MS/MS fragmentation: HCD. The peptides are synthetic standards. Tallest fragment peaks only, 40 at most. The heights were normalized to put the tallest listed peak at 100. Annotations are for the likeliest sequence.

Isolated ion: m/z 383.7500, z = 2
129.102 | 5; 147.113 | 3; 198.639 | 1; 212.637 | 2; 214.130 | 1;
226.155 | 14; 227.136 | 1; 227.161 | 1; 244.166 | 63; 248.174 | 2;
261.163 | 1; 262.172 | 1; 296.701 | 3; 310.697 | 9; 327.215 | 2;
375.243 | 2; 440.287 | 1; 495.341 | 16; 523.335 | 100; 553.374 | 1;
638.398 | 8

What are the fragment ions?
147.113 -> y1 | 244.166 -> y2 | 440.287 -> y4 | 553.374 -> y5 | 214.130 -> b2 | 327.215 -> b3 | 212.637 -> b4^2+ | 523.335 -> b5 | 262.172 -> b5^2+ | 310.697 -> b6^2+ | 129.102 -> y1-H2O | 226.155 -> y2-H2O | 227.136 -> y2-NH3 | 495.341 -> a5 | 227.161 -> y2-H2O iso1

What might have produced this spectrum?
GRLPVPK
Probability: 95%
Also possible: none in contention

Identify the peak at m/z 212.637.
That's b4^2+ at m/z 212.637, in other words the first 4 residues (GRLP), charge 2+.

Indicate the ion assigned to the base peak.
Assignment for m/z 523.335: b5, i.e. the first 5 residues (GRLPV), charge 1+.

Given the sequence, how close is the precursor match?
Theoretical m/z 383.7503; mass error -0.9 ppm.